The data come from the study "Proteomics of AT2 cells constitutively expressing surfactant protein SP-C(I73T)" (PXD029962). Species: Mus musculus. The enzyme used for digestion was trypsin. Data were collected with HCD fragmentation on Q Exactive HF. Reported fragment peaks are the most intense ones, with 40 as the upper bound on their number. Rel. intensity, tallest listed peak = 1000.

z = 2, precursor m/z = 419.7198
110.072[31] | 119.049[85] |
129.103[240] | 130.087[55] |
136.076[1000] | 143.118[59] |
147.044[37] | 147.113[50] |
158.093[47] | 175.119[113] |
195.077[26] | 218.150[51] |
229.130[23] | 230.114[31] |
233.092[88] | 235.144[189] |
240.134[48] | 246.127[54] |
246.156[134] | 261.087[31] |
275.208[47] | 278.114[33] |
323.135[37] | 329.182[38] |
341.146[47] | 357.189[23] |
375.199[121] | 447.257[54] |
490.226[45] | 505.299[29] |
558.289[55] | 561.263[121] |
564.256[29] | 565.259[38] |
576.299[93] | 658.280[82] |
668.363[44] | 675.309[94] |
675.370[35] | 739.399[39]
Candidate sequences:
- YVETQAK (99%)
Calculated monoisotopic mass: 837.4232 Da
Intensity explained: 54%
Bond coverage: 5 of 6
Protein: Eukaryotic translation initiation factor 3 subunit K (Eif3k, Q9DBZ5)
Position in protein: 32-38
Stretches of unproven order: T4-Q5
Labelled peaks: {"y1-H2O": 129.103, "y1-NH3": 130.087, "imm Y": 136.076, "y1": 147.113, "y2": 218.150, "int(TQ)": 230.114, "a2": 235.144, "y3-NH3": 329.182, "y4": 447.257, "y5-H2O": 558.289, "y5": 576.299, "y6": 675.370}
Another precursor seems to contribute: YNADEAR, 2+, precursor 419.69. Ions: y1 175.119, y2 246.156, b2 278.114, y3 375.199, y4 490.226, y5 561.263, y6 675.309